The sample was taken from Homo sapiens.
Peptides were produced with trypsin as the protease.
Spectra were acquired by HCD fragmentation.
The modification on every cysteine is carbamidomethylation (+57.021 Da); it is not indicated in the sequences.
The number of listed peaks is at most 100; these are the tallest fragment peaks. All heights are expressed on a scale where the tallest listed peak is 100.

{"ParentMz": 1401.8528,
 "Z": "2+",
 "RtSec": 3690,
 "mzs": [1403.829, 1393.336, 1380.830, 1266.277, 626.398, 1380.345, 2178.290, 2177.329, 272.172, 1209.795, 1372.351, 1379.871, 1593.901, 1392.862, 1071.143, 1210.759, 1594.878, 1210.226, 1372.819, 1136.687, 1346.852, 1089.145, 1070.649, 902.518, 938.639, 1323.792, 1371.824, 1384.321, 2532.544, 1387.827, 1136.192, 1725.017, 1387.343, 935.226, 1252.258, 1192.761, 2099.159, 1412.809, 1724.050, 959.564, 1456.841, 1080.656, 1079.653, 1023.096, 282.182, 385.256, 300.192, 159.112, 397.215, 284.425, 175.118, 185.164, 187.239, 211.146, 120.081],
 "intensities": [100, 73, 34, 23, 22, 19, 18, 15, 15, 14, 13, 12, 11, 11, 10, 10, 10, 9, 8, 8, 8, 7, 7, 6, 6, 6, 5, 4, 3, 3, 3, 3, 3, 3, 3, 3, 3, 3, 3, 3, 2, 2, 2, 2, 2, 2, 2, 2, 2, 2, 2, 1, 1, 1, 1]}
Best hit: VLSVARPGLWLYTHPLIKLLFLPR (strong)
Mods: none
Monoisotopic mass: 2801.6836 Da
Share of listed intensity explained: 48%
Bond coverage: 11 of 23
Observed mass: 2801.691 Da
Order taken from the database: V1-S3, V4-R6, P7-W10, L11-T13, P15-L16, I17-K18
Annotated peaks:
precursor-17^2+: 1393.336
b22^2+: 1266.277
b6: 626.398
y18: 2177.329
y2: 272.172
y10: 1209.795
b14: 1593.901
precursor-18^2+: 1392.862
b19-17^2+: 1071.143
b20^2+ isotope: 1136.687
y11: 1346.852
y18^2+: 1089.145
b19-18^2+: 1070.649
b16^2+: 902.518
b20^2+: 1136.192
y21^2+: 1252.258
y10-17: 1192.761
y14: 1724.050
b13: 1456.841
y18-17^2+: 1080.656
b10: 1079.653
b18^2+: 1023.096
b3-18: 282.182
y3: 385.256
b3: 300.192
y1: 175.118
a2: 185.164
PL internal: 211.146
immonium F: 120.081